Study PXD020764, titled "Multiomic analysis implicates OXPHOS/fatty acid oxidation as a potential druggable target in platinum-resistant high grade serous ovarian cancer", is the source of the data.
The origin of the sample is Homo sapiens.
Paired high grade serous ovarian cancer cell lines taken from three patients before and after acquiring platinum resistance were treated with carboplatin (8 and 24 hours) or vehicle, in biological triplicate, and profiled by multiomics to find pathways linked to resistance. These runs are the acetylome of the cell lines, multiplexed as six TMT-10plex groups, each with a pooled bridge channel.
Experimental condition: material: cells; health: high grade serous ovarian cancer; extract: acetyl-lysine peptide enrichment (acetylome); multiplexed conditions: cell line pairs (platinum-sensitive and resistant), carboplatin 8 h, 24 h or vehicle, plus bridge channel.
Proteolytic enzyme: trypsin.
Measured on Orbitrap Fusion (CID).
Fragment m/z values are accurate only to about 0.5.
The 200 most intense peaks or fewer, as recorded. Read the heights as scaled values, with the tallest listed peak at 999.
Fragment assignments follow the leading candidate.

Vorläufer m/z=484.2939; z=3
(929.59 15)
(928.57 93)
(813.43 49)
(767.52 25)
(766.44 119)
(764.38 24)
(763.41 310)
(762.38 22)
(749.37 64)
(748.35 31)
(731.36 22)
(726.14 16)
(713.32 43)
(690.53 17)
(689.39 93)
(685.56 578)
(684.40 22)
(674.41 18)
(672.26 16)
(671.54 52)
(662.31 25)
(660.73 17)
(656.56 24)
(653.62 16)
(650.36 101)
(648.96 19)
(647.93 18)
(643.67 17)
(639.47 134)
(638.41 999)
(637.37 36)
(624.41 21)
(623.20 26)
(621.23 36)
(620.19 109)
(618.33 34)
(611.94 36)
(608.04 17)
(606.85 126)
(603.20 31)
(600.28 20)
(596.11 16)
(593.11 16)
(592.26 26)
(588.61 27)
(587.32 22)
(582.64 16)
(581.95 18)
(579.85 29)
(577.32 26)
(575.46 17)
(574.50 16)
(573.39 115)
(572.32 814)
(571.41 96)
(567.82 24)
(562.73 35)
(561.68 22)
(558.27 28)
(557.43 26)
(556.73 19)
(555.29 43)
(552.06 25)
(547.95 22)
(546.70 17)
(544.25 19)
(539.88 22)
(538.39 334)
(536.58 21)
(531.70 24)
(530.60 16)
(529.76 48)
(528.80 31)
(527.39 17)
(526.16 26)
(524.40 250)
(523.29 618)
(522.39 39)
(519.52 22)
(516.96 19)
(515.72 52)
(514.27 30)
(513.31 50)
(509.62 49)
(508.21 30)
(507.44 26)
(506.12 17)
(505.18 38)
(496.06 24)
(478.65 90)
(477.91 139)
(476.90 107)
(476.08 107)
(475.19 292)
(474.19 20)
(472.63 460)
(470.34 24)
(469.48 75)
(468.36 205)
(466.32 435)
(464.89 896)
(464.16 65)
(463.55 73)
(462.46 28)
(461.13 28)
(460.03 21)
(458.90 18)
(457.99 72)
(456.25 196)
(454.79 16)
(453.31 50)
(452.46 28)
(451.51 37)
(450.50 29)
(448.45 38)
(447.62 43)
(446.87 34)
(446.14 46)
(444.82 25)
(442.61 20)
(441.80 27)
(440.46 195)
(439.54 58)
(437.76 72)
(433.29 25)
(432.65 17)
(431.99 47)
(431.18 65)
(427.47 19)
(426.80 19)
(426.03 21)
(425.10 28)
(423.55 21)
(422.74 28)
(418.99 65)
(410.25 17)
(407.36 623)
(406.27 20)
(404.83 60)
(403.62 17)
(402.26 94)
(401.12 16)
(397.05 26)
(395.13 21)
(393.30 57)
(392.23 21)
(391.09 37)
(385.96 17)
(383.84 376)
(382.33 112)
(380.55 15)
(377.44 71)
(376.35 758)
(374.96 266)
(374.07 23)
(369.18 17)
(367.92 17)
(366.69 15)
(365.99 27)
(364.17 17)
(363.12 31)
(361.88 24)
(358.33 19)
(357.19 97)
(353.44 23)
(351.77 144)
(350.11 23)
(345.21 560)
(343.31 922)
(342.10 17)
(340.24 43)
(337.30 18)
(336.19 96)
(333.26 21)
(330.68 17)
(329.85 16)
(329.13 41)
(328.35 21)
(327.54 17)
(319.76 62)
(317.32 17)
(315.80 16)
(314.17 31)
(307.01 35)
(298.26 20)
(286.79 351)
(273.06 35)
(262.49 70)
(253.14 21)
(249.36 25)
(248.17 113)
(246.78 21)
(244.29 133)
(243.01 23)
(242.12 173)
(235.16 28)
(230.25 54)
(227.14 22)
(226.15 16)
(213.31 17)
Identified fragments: 376.35 (y1) | 523.29 (y2) | 638.41 (y3) | 766.44 (y4) | 383.84 (y4++) | 440.46 (y5++) | 402.26 (b2) | 572.32 (b3) | 286.79 (b3++) | 685.56 (b4) | 343.31 (b4++) | 407.36 (b5++) | 928.57 (b6) | 464.89 (b6++) | 538.39 (b7++) | 478.65 (precursor-H2O+++) | 377.44 (y1 iso1) | 524.40 (y2 iso1) | 573.39 (b3 iso1) | 639.47 (y3 iso1) | 767.52 (y4 iso1) | 929.59 (b6 iso1)
Sequence: (+229.16)-TAK(+42.01)LQDFK(+229.16) (0.99)
PTMs: a TMT 6/10/11-plex tag on the N-terminus, acetylation on K3 and a TMT 6/10/11-plex tag on K8
Bonds covered: 6 of 7
Organism: Homo sapiens
Neutral mass: 1449.860 Da
Order not shown by the fragments: T1-A2